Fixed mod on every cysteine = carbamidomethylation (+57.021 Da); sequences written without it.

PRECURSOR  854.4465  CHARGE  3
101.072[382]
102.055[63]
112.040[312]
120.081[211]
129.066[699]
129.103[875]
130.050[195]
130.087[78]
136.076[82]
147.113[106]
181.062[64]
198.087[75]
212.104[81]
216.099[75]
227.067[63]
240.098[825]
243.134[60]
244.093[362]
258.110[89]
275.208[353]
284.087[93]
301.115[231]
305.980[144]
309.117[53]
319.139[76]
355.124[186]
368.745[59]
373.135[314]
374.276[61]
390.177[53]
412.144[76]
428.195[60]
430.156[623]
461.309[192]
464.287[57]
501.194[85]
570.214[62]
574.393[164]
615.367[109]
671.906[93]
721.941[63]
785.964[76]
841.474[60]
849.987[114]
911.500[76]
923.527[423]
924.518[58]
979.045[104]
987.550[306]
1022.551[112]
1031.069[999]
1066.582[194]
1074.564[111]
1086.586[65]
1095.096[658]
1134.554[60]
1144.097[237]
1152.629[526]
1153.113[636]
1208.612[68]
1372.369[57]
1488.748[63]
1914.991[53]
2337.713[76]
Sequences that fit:
- [+42.0106]-SQDGASQFQEVIRQELELSVKK | almost certain, 99%
PTMs: acetylation on the N-terminus; Intensity explained: 81%; Bond coverage: 16 of 21; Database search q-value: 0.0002; From protein: UTP--glucose-1-phosphate uridylyltransferase (UGP2, Q16851); Residues: 13-34; Protein's organism: Homo sapiens
Ion assignments:
147.113 y(1)
275.208 y(2)
374.276 y(3)
461.309 y(4)
574.393 y(5)
615.367 y(10)++
671.906 y(11)++
785.964 y(13)++
849.987 y(14)++
923.527 y(15)++
987.550 y(16)++
1031.069 y(17)++
1066.582 y(18)++
1095.096 y(19)++
1152.629 y(20)++
130.050 b(1)
258.110 b(2)
373.135 b(3)
430.156 b(4)
501.194 b(5)
129.103 y(1)-H2O
130.087 y(1)-NH3
841.474 y(14)-NH3++
979.045 y(16)-NH3++
1022.551 y(17)-NH3++
1086.586 y(19)-NH3++
1144.097 y(20)-NH3++
240.098 b(2)-H2O
355.124 b(3)-H2O
412.144 b(4)-H2O
570.214 b(6)-H2O
102.055 a(1)
129.066 internal-GA
198.087 internal-SQ-H2O
216.099 internal-SQ
243.134 internal-EL
244.093 internal-QD
301.115 internal-QDG
101.072 Imm-Q
120.081 Imm-F

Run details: Sample origin: Homo sapiens. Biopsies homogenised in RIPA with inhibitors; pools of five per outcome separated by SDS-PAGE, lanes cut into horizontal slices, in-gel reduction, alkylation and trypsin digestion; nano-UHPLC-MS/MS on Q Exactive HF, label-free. Sample conditions: run type: fraction series; material: kidney cortex biopsy, pooled; fraction: gel slice 13. The digestion used trypsin. Instrument: Q Exactive HF.